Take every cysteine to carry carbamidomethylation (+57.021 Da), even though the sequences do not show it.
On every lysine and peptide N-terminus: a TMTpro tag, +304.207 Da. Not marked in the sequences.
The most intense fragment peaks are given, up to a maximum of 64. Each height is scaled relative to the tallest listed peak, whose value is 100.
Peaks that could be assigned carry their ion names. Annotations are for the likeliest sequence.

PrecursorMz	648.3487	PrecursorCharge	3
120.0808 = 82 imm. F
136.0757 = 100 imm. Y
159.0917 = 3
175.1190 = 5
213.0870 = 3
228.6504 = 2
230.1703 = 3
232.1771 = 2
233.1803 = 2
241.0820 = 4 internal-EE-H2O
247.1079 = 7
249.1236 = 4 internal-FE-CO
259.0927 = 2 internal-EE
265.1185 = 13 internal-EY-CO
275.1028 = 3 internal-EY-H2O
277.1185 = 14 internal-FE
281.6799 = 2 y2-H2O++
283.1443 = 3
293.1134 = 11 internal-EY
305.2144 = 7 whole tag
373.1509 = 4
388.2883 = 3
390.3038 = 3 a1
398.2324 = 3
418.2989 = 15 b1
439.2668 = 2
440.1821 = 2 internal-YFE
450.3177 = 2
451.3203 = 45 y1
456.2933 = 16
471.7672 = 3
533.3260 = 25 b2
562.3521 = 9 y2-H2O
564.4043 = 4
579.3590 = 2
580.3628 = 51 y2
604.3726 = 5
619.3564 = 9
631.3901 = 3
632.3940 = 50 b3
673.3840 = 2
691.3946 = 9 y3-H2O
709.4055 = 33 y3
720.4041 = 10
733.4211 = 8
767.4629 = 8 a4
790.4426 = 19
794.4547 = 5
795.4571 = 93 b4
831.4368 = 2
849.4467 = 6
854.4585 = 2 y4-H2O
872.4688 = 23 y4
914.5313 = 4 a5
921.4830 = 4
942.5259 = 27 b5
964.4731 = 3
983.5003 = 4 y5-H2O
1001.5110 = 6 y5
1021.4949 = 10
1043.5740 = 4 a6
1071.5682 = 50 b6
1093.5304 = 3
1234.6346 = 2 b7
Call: LDVYFEYEEK
Confidence: 99%
Alternatives: none
Modifications: only the fixed ones
Elemental formula: C79[13C]14H137N13[15N]4O27
Calculated monoisotopic mass: 1942.0221 Da
Precursor error: +1.1 ppm
Matched intensity: 81%
Backbone bonds with an ion: 9 of 9
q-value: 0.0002
Protein: Sec1 family domain-containing protein 1 (Scfd1, Q8BRF7)
Taxon: Mus musculus
Order not fixed by the main ion series: none

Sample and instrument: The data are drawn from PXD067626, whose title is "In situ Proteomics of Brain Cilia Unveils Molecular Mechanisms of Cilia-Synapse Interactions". Species sampled: Mus musculus. Conditions of this sample: extract: streptavidin-enriched biotinylated proteins; fraction: fraction 5. The peptides come from proteins digested with trypsin. Fragmentation method: HCD.